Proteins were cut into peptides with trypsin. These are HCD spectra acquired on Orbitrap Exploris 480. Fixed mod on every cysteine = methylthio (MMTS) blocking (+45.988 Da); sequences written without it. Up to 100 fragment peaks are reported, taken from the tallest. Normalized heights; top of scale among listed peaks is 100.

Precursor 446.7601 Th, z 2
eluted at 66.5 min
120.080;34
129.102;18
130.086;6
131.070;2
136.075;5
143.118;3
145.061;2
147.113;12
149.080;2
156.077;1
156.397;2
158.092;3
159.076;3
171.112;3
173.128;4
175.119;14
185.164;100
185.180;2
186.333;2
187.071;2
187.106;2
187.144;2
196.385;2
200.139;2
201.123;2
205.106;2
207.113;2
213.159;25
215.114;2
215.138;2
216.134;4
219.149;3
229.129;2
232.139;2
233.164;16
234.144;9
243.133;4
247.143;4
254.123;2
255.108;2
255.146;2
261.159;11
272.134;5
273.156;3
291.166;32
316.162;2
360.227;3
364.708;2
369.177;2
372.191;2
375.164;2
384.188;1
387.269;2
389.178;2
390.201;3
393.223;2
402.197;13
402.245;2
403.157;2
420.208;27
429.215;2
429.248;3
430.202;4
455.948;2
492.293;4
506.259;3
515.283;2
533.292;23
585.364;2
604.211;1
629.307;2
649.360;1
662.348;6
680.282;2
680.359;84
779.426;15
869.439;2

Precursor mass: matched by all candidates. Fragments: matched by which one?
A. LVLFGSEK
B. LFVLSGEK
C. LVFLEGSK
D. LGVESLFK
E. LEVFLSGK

LVFLEGSK, candidate C. b and y ions matched in the spectrum: 5 for A, 6 for B, 9 for C, 3 for D and 4 for E.

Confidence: high
Annotation:
120.08  F immonium
129.10  y1-H2O
130.09  y1-NH3
145.06  GS internal
147.11  y1
159.08  EG-CO internal
185.16  a2
187.07  EG internal
213.16  b2
215.14  LE-CO internal
216.13  y2-H2O
219.15  VF-CO internal
233.16  FL-CO internal
234.14  y2
243.13  LE internal
247.14  VF internal
261.16  FL internal
273.16  y3-H2O
291.17  y3
360.23  b3
372.19  FLE-H2O internal
390.20  FLE internal
402.20  y4-H2O
420.21  y4
515.28  y5-H2O
533.29  y5
662.35  y6-H2O
680.36  y6
779.43  y7